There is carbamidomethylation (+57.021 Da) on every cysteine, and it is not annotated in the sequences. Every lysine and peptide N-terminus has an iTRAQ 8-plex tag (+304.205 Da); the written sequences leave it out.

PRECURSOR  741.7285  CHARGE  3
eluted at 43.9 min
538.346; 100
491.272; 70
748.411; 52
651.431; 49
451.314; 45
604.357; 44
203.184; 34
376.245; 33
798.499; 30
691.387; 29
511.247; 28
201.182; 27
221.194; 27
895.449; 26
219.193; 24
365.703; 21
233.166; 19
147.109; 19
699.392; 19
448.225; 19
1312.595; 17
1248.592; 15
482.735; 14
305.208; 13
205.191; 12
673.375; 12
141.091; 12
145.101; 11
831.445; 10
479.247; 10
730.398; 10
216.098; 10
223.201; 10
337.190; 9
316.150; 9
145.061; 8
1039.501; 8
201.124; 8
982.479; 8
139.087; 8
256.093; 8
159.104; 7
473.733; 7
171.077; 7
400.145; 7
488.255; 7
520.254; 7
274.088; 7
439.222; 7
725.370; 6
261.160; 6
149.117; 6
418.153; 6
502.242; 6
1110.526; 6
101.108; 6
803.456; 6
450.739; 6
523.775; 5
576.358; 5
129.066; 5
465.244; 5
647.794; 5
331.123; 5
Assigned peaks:
- y1 +K, 451.314
- y2 +S, 538.346
- y3 +I, 651.431
- y4 +F, 798.499
- b1 +A, 376.245
- b2 +D, 491.272
- b3 +L, 604.357
- b4 +S, 691.387
- b5 +G, 748.411
- b6 +M(+15.99), 895.449
- b7 +S, 982.479
- b8 +G, 1039.501
- b9 +A, 1110.526
- b11 +SD, 1312.595
- y2-NH3 2+, 261.160
- b4-H2O, 673.375
- b5-H2O, 730.398
- b6-CH4SO, 831.445
- b11-CH4SO, 1248.592
- a3, 576.358
- GA internal, 129.066
- SG internal, 145.061
- LS internal, 201.124
- SGA internal, 216.098
- DLS internal, 316.150
- GASD internal, 331.123
- intact tag, 305.208
First choice: ADLSGM(+15.99)SGASDLFISK
Conf.: 99%
Alternative assignments: none found
Mods: oxidation on M6 | Molecular formula: C82[13C]14H159N23[15N]2O32S | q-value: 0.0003 | Order taken from the database: S10-D11

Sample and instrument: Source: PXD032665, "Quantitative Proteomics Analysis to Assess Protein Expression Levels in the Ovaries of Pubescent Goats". Species sampled: Capra hircus. Proteins were digested with trypsin. MS used: Q Exactive HF.